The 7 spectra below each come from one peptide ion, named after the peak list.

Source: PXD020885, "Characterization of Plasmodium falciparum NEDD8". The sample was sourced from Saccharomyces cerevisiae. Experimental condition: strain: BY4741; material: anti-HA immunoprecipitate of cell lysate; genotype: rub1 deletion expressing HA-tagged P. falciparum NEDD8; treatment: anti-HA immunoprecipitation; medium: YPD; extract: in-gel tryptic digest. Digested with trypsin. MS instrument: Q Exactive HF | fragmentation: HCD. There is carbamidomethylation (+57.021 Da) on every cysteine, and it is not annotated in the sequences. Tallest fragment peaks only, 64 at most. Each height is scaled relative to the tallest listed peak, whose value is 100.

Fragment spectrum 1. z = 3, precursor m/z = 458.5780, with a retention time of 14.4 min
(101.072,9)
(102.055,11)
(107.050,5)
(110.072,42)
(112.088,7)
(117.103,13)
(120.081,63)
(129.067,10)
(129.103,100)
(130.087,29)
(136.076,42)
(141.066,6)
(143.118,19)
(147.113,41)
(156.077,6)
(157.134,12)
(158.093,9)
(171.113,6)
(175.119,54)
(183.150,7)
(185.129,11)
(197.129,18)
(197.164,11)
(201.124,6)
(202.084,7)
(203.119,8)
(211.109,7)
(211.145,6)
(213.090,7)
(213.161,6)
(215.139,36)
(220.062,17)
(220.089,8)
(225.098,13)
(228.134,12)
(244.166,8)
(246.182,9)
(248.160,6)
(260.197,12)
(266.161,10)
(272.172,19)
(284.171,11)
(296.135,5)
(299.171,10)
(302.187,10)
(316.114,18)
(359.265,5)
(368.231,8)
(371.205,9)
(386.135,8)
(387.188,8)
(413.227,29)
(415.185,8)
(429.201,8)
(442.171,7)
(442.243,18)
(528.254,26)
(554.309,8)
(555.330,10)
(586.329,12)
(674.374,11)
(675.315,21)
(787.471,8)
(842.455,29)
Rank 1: VQAVNSGYIASHK
Confidence in the match: confident
Close rivals: -
Peak labels:
101.072  Q immonium
110.072  H immonium
129.103  y1-18
130.087  y1-17
136.076  Y immonium
147.113  y1
211.109  b2-17
228.134  b2
266.161  y2-18
284.171  y2
296.135  int(ASH)
299.171  b3
371.205  y3
442.243  y4
555.330  y5

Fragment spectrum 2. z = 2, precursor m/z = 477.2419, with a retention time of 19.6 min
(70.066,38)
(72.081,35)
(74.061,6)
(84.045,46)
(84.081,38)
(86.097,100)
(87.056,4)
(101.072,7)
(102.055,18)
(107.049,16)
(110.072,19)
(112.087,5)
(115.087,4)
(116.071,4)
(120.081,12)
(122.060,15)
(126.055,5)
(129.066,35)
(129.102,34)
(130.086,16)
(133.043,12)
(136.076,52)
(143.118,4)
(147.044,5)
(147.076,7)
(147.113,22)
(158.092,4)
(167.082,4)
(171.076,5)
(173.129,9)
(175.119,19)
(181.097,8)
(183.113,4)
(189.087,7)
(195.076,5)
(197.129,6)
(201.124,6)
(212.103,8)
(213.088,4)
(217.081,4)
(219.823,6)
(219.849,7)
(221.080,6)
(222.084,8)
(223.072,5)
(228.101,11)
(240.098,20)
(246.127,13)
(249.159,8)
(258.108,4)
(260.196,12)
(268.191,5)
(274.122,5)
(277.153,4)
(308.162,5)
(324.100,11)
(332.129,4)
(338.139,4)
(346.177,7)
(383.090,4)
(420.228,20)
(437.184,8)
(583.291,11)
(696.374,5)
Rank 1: EQLYCLK
Confidence in the match: confident
Close rivals: -
Peak labels:
84.045  E-18 immonium
84.081  K-17 immonium
86.097  L/I immonium
101.072  Q immonium
102.055  a1
129.102  y1-18
130.086  y1-17
133.043  C(cam) immonium
136.076  Y immonium
147.113  y1
240.098  b2-18
258.108  b2
260.196  y2
420.228  y3
437.184  int(LYC)
583.291  y4
696.374  y5

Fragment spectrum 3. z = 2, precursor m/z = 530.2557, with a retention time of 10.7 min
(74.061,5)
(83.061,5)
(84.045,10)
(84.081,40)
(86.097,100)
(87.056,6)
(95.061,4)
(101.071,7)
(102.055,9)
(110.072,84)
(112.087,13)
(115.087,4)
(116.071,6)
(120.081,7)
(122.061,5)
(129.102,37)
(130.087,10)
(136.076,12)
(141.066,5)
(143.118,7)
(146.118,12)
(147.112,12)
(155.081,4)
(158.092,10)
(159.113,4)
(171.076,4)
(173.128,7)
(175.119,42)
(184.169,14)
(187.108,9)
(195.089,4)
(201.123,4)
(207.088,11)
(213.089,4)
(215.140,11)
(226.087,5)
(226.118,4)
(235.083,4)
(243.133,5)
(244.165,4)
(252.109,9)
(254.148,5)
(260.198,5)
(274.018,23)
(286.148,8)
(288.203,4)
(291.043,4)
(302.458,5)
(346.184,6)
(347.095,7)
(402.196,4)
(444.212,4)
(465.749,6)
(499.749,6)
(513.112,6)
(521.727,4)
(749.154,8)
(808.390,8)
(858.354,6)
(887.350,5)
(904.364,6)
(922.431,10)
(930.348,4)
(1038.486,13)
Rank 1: HNYGLEGNR
Confidence in the match: probable
Close rivals: -
Peak labels:
84.045  E-18 immonium
86.097  L/I immonium
87.056  N immonium
102.055  E immonium
110.072  H immonium
112.087  R-17 immonium
136.076  Y immonium
158.092  y1-17
175.119  y1
215.140  int(LE-28)
235.083  b2-17
243.133  int(LE)
252.109  b2
286.148  y5-17(2+)
346.184  y3
808.390  y7
922.431  y8

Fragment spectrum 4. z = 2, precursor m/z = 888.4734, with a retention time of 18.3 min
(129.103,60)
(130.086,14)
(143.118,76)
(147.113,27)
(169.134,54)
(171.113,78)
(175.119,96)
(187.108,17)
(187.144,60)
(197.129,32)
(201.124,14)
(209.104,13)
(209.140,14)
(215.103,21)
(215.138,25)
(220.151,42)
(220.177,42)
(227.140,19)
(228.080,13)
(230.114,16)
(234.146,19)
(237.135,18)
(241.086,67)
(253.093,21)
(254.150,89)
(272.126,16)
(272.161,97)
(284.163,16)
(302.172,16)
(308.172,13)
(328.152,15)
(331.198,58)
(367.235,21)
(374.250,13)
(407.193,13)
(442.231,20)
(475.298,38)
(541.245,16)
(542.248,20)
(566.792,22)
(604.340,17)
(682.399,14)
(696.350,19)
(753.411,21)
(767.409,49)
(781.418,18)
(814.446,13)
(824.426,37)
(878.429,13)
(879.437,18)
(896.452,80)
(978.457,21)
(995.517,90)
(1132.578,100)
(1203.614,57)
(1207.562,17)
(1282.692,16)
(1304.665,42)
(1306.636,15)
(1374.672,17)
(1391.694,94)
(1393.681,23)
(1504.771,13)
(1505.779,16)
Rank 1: GITISTAHVEYETAKR
Confidence in the match: confident
Close rivals: -
Peak labels:
143.118  a2
171.113  b2
175.119  y1
187.144  int(IT-28)
197.129  int(IT-18)
201.124  int(IS)
209.104  int(AH)
209.140  int(HV-28)
215.138  int(IT)
237.135  int(HV)
254.150  b3-18
272.161  b3
284.163  int(TIS-18)
302.172  int(TIS)
308.172  int(AHV)
367.235  b4-18
374.250  y3
475.298  y4
566.792  y9(2+)
604.340  y5
696.350  y12(2+)
767.409  y6
781.418  b8
878.429  y7-18
896.452  y7
995.517  y8
1132.578  y9
1203.614  y10
1304.665  y11
1374.672  y12-17
1391.694  y12
1504.771  y13
1505.779  y13 M+1

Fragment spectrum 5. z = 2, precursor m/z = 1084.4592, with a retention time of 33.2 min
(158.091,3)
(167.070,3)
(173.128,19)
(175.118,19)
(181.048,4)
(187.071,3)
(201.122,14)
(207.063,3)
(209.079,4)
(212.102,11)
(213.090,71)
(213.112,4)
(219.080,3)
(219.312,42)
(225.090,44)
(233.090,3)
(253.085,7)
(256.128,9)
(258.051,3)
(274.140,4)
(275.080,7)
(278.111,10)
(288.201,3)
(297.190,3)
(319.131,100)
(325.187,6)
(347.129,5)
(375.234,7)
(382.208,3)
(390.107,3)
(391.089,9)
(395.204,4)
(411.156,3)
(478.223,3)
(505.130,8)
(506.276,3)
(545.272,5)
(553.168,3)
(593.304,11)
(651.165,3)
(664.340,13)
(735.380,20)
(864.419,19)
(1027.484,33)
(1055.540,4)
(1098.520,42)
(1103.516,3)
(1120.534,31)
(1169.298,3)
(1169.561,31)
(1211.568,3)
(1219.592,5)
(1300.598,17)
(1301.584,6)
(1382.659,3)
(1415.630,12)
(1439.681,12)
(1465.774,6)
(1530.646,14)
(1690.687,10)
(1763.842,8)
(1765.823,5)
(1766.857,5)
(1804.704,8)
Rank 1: SLYNCDDMAAYEAASMSIR
Confidence in the match: confident
Close rivals: -
Peak labels:
158.091  y1-17
173.128  a2
175.118  y1
201.122  b2
288.201  y2
375.234  y3
390.107  int(NCD)
391.089  int(CDD)
478.223  b4
505.130  int(NCDD)
506.276  y4
553.168  int(YNCD)
593.304  y5
664.340  y6
735.380  y7
864.419  y8
1027.484  y9
1098.520  y10
1169.561  y11
1300.598  y12
1415.630  y13
1530.646  y14
1690.687  y15
1804.704  y16

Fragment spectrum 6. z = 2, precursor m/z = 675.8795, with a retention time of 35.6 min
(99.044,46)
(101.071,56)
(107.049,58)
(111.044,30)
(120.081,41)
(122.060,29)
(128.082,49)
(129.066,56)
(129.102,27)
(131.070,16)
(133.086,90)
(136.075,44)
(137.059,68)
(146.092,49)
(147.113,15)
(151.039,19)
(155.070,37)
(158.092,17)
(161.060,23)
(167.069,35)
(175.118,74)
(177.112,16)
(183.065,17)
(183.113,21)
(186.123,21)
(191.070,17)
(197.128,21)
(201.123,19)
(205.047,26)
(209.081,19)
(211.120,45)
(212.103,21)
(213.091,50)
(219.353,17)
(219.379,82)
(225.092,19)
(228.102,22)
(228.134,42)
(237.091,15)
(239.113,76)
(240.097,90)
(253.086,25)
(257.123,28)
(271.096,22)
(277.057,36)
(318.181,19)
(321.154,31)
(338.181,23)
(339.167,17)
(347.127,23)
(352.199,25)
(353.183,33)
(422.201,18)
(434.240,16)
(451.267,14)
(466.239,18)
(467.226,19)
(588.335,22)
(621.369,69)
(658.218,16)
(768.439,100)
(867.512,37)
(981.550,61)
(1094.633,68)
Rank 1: QQLNVFGIIYR
Confidence in the match: confident
Close rivals: -
Peak labels:
101.071  a1
120.081  F immonium
136.075  Y immonium
158.092  y1-17
175.118  y1
228.134  int(LN)
239.113  b2-18
240.097  b2-17
257.123  b2
318.181  int(FGI)
321.154  y2-17
338.181  y2
352.199  b3-18
353.183  b3-17
434.240  y3-17
451.267  y3
466.239  b4-18
467.226  b4-17
621.369  y5
768.439  y6
867.512  y7
981.550  y8
1094.633  y9

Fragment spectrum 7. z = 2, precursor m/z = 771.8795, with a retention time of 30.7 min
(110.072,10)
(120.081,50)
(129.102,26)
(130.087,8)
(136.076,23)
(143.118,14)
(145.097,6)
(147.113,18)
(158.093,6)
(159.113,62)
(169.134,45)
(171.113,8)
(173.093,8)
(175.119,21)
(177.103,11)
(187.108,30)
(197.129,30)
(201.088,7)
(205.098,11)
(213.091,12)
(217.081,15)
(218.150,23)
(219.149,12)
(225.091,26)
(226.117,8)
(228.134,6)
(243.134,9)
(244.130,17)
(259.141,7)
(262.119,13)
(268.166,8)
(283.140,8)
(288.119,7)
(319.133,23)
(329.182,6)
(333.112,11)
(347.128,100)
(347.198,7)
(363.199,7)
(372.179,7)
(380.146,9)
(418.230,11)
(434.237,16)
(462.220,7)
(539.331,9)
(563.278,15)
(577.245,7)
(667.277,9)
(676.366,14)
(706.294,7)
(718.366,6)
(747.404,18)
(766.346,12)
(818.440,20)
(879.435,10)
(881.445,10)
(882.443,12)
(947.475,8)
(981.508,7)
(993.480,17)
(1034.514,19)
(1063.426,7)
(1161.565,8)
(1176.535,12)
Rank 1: GLPVLEEVEDEDAK
Confidence in the match: probable
Close rivals: -
Peak labels:
129.102  y1-18
130.087  y1-17
143.118  a2
147.113  y1
171.113  b2
218.150  y2
268.166  b3
462.220  y4
577.245  y5
706.294  y6
1176.535  y10